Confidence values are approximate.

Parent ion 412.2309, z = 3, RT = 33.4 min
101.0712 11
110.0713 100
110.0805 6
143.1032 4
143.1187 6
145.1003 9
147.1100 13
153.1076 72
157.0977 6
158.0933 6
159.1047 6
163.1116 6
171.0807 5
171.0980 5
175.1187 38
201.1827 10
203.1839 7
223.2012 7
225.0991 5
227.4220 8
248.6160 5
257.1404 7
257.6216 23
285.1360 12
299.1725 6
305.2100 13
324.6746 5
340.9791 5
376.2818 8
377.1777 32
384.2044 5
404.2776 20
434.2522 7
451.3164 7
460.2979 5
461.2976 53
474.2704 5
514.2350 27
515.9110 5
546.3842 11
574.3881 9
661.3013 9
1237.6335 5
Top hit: [iTRAQ8plex]-VGLFHSDR
Conf.: 99%
Intensity explained: 61% | Backbone bonds with an ion: 6 of 7 | Organism: Capra hircus
Annotation: 110.0713 (imm H), 158.0933 (y1-NH3), 175.1187 (y1), 225.0991 (HS internal), 248.6160 (y4-H2O++), 257.1404 (FH-CO internal), 257.6216 (y4++), 285.1360 (FH internal), 305.2100 (tag ion), 376.2818 (a1), 377.1777 (y3), 404.2776 (b1), 461.2976 (b2), 514.2350 (y4), 546.3842 (a3), 574.3881 (b3), 661.3013 (y5)

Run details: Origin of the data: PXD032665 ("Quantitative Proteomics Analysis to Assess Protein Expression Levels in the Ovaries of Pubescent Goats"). organism=Capra hircus. Digestion was done with trypsin. Measurements were performed with Q Exactive HF as the instrument.